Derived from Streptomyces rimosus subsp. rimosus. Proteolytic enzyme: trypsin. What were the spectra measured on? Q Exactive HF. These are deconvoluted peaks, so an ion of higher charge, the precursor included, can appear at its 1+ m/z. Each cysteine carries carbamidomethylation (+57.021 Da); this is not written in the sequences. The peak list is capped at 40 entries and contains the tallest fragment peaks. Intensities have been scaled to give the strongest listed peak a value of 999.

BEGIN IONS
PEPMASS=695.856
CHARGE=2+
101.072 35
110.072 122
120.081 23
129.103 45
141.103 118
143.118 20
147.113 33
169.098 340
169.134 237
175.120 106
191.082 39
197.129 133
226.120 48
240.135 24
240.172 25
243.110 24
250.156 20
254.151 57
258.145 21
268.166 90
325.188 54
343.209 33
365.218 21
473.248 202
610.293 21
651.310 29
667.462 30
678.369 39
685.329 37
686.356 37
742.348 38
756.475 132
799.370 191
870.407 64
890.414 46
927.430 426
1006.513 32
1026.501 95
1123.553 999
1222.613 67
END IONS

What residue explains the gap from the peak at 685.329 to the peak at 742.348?
The residue matching the gap of 57.019 is glycine (G), residue mass 57.021.

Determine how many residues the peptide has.
Number of residues: 15.

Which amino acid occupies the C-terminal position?
Arginine, written R.

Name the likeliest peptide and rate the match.
APVPVGAGGPDSPNR
Assignment confidence: confident

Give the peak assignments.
[(141.103, "a2"), (169.098, "b2"), (169.134, "internal-PV-CO"), (175.120, "y1"), (197.129, "internal-PV"), (240.172, "a3"), (243.110, "internal-GAGG"), (250.156, "b3-H2O"), (254.151, "internal-PVG"), (268.166, "b3"), (325.188, "internal-PVGA"), (365.218, "b4"), (473.248, "y4"), (685.329, "y6"), (742.348, "y7"), (799.370, "y8"), (870.407, "y9"), (927.430, "y10"), (1026.501, "y11"), (1123.553, "y12"), (1222.613, "y13")]

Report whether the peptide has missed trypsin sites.
No missed sites.

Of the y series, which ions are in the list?
y1, y4, y6, y7, y8, y9, y10, y11, y12 and y13.